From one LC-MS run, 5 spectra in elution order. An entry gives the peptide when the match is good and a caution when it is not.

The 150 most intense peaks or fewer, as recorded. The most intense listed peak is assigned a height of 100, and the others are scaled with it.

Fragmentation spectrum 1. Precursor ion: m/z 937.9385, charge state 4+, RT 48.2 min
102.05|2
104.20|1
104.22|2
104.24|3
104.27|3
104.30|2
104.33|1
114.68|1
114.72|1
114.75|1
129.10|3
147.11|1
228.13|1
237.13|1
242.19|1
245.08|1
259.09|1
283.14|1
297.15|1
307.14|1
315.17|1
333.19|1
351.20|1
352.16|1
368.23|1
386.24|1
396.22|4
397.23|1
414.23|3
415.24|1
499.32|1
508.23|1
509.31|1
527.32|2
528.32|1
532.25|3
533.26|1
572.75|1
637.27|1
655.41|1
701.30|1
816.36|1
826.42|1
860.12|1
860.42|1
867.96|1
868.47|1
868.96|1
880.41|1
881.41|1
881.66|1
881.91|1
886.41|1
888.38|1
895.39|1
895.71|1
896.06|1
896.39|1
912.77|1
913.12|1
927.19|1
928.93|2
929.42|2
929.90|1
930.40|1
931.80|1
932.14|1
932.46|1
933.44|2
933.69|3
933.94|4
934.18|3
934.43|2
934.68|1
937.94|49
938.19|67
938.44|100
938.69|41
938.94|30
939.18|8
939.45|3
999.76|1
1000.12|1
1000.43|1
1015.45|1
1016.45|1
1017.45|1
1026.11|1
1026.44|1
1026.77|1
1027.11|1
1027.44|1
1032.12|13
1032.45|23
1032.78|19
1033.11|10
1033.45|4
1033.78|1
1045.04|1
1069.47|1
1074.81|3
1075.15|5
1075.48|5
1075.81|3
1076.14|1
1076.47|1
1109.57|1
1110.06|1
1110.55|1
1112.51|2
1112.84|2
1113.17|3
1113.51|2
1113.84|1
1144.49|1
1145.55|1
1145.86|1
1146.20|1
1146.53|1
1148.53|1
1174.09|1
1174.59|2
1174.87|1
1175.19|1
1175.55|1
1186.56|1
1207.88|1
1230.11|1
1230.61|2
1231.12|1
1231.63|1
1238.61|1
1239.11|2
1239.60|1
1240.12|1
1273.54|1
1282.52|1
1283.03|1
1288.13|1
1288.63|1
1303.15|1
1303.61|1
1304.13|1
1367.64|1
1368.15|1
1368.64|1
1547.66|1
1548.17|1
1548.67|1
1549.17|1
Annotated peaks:
- 102.05: Imm-E
- 129.10: y1-H2O
- 147.11: y1
- 228.13: b3
- 242.19: int IK
- 245.08: int DE
- 259.09: int EE
- 297.15: b4-H2O
- 307.14: y2
- 315.17: b4
- 368.23: b8-NH3++
- 386.24: a5
- 396.22: b5-H2O
- 397.23: b5-H2O iso1
- 414.23: b5
- 415.24: b5 iso1
- 499.32: a6
- 508.23: y8++
- 509.31: b6-H2O
- 527.32: b6
- 528.32: b6 iso1
- 532.25: y4
- 533.26: y4 iso1
- 572.75: y9++
- 637.27: y10++
- 655.41: b7
- 867.96: b16++
- 868.47: b16++ iso1
- 886.41: y7
- 895.39: y21+++
- 933.44: p-H2O++++
- 933.69: p-NH3++++
- 933.94: p-NH3++++ iso1
- 934.18: p-NH3++++ iso2
- 934.43: p-NH3++++ iso3
- 937.94: p++++
- 938.19: p++++ iso1
- 938.44: p++++ iso2
- 938.69: p++++ iso3
- 999.76: y24+++
- 1015.45: y8
- 1016.45: y8 iso1
- 1017.45: y8 iso2
- 1032.12: y25+++
- 1032.45: y25+++ iso1
- 1032.78: y25+++ iso2
- 1033.11: y25+++ iso3
- 1045.04: b19++
- 1074.81: y26+++
- 1075.15: y26+++ iso1
- 1075.48: y26+++ iso2
- 1075.81: y26+++ iso3
- 1109.57: b20++
- 1112.51: y27+++
- 1112.84: y27+++ iso1
- 1113.17: y27+++ iso2
- 1113.51: y27+++ iso3
- 1144.49: y9
- 1174.09: b21++
- 1174.59: b21++ iso1
- 1238.61: b22++
- 1239.11: b22++ iso1
- 1239.60: b22++ iso2
- 1273.54: y10
- 1367.64: b24++
- 1368.15: b24++ iso1
- 1368.64: b24++ iso2
- 1547.66: y25++
- 1548.17: y25++ iso1
- 1548.67: y25++ iso2
- 1549.17: y25++ iso3
Interpretation: GGLSVIKPPTDEQQQRPQEEEEEEEDE(-h2o)KPQC(cam)K (confidence 45%); else GGLSVIKPPTDEQQQRPQEEEEEEED(-h2o)EKPQC(cam)K (confidence 35%); else GGLSVIKPPTDEQQQRPQEEEEEEE(-h2o)DEKPQC(cam)K (confidence 5%)

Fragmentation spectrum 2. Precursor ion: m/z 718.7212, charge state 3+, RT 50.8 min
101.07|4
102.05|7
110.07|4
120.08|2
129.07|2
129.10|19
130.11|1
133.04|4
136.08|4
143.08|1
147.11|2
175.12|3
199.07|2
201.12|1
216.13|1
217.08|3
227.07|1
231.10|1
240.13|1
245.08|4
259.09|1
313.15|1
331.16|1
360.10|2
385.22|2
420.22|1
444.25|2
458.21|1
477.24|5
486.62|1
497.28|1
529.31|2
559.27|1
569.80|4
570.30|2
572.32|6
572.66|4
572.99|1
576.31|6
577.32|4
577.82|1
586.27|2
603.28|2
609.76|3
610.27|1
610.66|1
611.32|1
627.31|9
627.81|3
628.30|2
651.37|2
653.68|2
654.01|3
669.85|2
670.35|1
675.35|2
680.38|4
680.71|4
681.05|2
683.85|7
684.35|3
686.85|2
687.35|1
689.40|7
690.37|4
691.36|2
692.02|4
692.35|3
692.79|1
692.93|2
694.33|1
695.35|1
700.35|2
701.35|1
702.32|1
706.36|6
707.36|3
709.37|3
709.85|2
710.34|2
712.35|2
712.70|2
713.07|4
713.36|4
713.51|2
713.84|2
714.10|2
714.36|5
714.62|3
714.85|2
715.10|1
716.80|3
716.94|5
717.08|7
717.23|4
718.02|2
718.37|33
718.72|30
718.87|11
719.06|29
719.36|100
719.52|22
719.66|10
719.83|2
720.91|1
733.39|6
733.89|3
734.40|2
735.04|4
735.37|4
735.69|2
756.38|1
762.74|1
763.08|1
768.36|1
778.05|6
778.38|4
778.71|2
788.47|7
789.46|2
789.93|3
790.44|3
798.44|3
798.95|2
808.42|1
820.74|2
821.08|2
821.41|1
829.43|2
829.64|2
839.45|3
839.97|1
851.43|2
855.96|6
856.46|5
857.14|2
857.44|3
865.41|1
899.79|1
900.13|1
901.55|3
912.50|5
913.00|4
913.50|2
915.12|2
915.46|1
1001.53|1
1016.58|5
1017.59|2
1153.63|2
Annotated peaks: nothing assigned
Interpretation: no reliable match

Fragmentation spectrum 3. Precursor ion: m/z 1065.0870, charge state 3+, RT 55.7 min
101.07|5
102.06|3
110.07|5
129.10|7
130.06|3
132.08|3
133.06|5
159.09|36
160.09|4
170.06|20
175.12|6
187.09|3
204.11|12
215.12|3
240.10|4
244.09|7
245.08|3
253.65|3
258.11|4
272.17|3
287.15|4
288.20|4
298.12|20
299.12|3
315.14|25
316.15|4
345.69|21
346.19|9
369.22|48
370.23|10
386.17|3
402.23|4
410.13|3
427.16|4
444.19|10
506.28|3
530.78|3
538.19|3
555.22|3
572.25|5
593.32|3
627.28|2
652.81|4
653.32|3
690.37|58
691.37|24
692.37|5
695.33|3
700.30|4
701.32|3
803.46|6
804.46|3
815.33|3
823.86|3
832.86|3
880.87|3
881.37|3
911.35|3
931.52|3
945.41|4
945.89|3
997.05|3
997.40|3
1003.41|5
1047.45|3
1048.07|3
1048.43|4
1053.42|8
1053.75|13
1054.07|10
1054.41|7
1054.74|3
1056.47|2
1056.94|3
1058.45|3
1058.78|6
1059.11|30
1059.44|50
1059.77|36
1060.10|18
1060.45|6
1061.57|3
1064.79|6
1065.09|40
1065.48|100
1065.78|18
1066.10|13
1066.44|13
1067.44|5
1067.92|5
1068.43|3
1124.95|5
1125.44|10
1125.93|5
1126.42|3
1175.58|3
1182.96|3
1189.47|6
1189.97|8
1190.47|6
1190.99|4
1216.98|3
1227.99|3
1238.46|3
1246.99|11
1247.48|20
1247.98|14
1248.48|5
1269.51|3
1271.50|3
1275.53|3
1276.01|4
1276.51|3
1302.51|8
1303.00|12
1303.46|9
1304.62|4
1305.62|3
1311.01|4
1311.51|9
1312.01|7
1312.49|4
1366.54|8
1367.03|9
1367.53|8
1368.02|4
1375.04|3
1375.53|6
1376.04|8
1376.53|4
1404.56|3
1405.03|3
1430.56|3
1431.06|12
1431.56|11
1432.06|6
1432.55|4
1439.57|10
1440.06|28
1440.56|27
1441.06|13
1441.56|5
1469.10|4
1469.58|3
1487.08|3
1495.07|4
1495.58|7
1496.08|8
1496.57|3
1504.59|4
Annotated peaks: nothing assigned
Interpretation: no peptide assigned

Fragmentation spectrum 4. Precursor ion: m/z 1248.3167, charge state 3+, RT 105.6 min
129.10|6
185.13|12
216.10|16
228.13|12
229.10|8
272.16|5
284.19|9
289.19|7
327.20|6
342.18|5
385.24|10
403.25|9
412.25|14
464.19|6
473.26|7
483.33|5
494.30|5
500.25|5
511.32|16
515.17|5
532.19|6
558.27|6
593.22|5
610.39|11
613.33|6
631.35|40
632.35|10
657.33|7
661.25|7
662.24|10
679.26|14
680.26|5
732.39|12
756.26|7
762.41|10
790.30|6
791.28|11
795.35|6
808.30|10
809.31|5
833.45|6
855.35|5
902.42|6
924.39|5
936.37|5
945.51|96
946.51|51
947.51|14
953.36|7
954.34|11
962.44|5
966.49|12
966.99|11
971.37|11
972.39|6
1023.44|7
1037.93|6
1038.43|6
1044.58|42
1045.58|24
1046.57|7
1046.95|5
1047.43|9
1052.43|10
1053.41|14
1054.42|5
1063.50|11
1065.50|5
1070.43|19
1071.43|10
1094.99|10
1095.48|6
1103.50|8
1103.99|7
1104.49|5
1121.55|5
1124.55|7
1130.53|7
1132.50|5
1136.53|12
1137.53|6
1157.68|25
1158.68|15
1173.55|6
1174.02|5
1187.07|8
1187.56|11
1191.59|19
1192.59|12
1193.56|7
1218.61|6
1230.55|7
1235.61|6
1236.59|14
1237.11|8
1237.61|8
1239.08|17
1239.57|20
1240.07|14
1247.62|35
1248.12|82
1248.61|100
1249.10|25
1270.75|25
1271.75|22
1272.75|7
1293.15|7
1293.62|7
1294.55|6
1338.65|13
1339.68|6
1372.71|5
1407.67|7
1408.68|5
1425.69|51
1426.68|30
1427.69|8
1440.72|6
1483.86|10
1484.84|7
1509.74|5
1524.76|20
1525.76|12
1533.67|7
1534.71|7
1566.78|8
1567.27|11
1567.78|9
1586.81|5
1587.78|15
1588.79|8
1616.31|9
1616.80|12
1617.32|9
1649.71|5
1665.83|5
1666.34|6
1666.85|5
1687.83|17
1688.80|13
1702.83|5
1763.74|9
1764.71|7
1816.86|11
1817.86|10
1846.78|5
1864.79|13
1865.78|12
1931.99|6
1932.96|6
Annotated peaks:
- 129.10: y1-H2O
- 185.13: b2
- 272.16: y3-NH3
- 284.19: b3
- 289.19: y3
- 327.20: int VQV
- 412.25: b4
- 473.26: y9++
- 483.33: a5
- 494.30: b5-NH3
- 511.32: b5
- 558.27: int PQNFA
- 610.39: b6
- 657.33: int PQNFAV
- 945.51: y9
- 946.51: y9 iso1
- 947.51: y9 iso2
- 1044.58: y10
- 1045.58: y10 iso1
- 1065.50: b19++
- 1157.68: y11
- 1158.68: y11 iso1
- 1187.07: b22++
- 1187.56: b22++ iso1
- 1236.59: b23++
- 1270.75: y12
- 1271.75: y12 iso1
- 1272.75: y12 iso2
- 1293.15: b24++
- 1440.72: b13
- 1483.86: y15
- 1566.78: y29++
- 1567.27: y29++ iso1
- 1567.78: y29++ iso2
- 1587.78: b14
- 1588.79: b14 iso1
- 1616.31: y30++
- 1616.80: y30++ iso1
- 1617.32: y30++ iso2
- 1665.83: y31++
- 1702.83: b15
Interpretation: ALVQVVN(deam)C(cam)NGERVFDGELQEGGVLIVPQNFAVAAK isolated at M+1 (confidence 90%)
Theoretical neutral mass: 3740.9196 Da
Bonds covered: 16 of 34
Stretches of unproven order: A1-L2, N7-V13, G16-Q19, P27-V32, A33-K35

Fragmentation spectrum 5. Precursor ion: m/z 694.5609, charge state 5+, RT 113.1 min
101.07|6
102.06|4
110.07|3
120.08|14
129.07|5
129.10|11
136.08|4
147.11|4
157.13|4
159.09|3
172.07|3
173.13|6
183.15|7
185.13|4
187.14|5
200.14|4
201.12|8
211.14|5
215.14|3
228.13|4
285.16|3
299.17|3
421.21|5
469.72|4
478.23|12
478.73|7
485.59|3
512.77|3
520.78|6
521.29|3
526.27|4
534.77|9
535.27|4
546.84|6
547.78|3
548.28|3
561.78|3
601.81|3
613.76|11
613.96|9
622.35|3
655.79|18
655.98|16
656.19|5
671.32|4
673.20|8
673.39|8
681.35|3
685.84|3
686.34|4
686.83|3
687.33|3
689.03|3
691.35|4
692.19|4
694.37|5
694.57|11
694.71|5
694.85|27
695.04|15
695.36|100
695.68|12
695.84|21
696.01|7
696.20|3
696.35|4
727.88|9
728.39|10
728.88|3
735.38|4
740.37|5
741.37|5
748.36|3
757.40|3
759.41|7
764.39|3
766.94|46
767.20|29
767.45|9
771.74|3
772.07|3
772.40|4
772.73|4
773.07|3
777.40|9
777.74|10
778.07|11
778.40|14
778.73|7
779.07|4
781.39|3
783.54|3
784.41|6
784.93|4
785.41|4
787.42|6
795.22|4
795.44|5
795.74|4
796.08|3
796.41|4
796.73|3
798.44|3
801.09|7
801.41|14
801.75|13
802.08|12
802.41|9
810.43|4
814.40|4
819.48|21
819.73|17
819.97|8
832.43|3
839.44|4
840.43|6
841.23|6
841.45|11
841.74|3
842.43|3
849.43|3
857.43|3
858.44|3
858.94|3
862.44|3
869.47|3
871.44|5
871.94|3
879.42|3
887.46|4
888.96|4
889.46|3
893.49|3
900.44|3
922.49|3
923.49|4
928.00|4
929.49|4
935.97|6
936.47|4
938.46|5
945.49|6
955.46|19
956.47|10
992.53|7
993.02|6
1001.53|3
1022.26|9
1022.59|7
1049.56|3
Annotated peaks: nothing assigned
Interpretation: unassigned

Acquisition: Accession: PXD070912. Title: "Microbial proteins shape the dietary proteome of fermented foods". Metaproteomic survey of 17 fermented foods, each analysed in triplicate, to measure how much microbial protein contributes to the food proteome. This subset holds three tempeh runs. Conditions of this sample: material: tempeh; extract: SDS lysate, S-Trap tryptic peptides. Protease used: trypsin. MS/MS on Orbitrap Exploris 480, fragmentation by HCD.